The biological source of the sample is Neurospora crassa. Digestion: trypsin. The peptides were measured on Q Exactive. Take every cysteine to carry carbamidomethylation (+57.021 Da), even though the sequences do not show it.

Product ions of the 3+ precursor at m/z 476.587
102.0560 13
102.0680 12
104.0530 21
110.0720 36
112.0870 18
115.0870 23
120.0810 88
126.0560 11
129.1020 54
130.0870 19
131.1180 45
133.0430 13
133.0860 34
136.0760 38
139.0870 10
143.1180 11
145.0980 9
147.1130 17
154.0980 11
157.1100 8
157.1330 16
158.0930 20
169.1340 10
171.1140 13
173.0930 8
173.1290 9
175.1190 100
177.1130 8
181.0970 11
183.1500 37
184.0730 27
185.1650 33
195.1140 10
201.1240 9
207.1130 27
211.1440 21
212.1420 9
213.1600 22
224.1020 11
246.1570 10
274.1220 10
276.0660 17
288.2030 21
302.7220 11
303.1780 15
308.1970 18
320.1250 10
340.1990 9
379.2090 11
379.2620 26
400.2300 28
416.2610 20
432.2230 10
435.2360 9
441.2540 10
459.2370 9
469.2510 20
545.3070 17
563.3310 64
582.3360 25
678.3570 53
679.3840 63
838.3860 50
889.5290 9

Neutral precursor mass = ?
Taking the proton mass 1.00728 off the m/z and then multiplying by 3 gives 1426.739 Da.

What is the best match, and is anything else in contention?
{"LVMPPLPLS(ph)PQR": "99%"}

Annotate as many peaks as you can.
104.0530 imm. M
112.0870 imm. R-NH3
157.1100 y1-H2O+
158.0930 y1-NH3+
175.1190 y1+
185.1650 a2+
213.1600 b2+
303.1780 y2+
308.1970 int. PPL
340.1990 y6-H3PO4++
400.2300 y3+
441.2540 b4+
469.2510 y4-H3PO4+
582.3360 y5-H3PO4+
679.3840 y6-H3PO4+
889.5290 y8-H3PO4+